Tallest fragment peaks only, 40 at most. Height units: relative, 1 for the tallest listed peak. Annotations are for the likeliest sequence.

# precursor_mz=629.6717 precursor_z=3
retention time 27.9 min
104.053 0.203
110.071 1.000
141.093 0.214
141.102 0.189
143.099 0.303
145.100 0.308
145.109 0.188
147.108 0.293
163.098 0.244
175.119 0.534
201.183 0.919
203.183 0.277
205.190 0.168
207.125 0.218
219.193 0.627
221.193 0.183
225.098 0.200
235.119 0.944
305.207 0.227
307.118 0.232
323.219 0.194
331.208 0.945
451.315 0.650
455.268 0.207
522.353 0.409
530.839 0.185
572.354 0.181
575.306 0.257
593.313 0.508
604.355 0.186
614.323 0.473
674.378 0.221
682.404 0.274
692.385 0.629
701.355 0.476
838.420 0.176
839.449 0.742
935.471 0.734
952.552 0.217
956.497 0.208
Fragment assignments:
175.119	y1 +R
331.208	y3 +GV
614.323	y6 +PAD
701.355	y7 +S
838.420	y8 +H
935.471	y9 +P
593.313	b3 +[iTRAQ8plex]-SNS
692.385	b4 +V
839.449	b5 +F
952.552	b6 +I
575.306	b3-H2O
674.378	b4-H2O
207.125	int(PH-CO)
225.098	int(HS)
235.119	int(PH)
110.071	imm. H
Peptide call: [iTRAQ8plex]-SNSVFIPHSPADGVR, near certain
PTMs: an iTRAQ 8-plex tag on the N-terminus
Calculated monoisotopic mass: 1885.9953 Da
Error: -1.1 ppm
Cleavages seen: 9 of 14
Neutral mass: 1885.993 Da
Order not fixed by the main ion series: S1-S3, P10-D12, G13-V14

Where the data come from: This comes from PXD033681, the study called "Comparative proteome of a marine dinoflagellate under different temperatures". In terms of species, the sample is from Prorocentrum donghaiense. Sample conditions: material: cells; medium: K medium in filtered seawater (30 psu); itraq mix: 19, 22, 25 and 28 °C, two biological replicates each. Digested with trypsin. Fragmentation by HCD; spectra measured on Q Exactive.